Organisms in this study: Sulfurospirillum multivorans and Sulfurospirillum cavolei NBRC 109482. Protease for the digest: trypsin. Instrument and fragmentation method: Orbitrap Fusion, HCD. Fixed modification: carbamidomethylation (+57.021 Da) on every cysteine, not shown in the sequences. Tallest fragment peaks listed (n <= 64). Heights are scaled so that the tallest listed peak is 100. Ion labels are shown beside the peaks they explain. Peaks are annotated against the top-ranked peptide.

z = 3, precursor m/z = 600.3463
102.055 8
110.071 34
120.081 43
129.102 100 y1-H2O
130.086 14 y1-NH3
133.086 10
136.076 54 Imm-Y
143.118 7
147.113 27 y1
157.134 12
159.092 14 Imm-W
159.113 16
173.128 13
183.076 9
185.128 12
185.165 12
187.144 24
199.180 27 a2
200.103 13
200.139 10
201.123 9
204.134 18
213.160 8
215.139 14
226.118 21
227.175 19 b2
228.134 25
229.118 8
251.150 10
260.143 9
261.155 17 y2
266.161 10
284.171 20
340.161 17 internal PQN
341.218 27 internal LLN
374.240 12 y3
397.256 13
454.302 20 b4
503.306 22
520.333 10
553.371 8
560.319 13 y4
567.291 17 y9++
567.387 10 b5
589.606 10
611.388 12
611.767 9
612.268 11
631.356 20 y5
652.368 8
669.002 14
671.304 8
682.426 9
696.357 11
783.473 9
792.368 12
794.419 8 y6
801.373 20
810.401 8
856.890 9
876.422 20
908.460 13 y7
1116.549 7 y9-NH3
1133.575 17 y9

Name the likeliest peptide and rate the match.
LLLNLVPQNYAWINK
Est. probability: 99%

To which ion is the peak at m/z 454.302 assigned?
m/z 454.302: b4, the first 4 residues (LLLN), charge 1+.

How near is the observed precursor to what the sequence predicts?
+1.6 ppm, based on a calculated m/z of 600.3453.

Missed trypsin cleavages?
There are none.